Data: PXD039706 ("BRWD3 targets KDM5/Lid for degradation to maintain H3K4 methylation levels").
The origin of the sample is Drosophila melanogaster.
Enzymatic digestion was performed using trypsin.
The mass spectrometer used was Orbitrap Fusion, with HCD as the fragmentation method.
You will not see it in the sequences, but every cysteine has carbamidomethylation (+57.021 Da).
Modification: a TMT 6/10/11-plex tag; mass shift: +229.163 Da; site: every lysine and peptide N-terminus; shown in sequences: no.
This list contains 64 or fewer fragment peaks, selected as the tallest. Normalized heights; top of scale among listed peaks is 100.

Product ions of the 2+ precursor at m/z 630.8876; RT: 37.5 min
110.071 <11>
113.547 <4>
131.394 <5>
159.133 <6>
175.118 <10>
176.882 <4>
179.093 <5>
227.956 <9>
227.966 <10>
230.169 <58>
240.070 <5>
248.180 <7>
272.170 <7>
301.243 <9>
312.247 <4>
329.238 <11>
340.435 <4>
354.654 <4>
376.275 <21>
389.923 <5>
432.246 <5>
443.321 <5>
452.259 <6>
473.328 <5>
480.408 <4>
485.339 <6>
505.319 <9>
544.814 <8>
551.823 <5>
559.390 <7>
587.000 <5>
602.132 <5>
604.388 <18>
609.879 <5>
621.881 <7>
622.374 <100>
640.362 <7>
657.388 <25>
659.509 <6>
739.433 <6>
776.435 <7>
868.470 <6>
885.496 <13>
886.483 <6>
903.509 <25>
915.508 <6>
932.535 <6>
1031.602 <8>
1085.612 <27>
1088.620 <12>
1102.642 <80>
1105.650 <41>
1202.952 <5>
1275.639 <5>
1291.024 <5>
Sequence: VRGDVEK - 0.95
Mods: only the fixed ones | Formula: C49[13C]8H99N13[15N]2O16 | Calculated monoisotopic mass: 1259.7603 Da | Matched intensity: 45% | Observed mass: 1259.761 Da | Residues whose order the peaks leave open: G3-D4
Peak annotations: {"622.374": "p-17^2+", "230.169": "intact tag", "657.388": "b4", "376.275": "y1", "604.388": "y3", "885.496": "b6", "329.238": "b1", "505.319": "y2", "301.243": "a1", "776.435": "y5", "640.362": "b4-17", "621.881": "p-18^2+", "932.535": "y6", "739.433": "b5-17", "485.339": "b2", "915.508": "y6-17", "868.470": "b6-17"}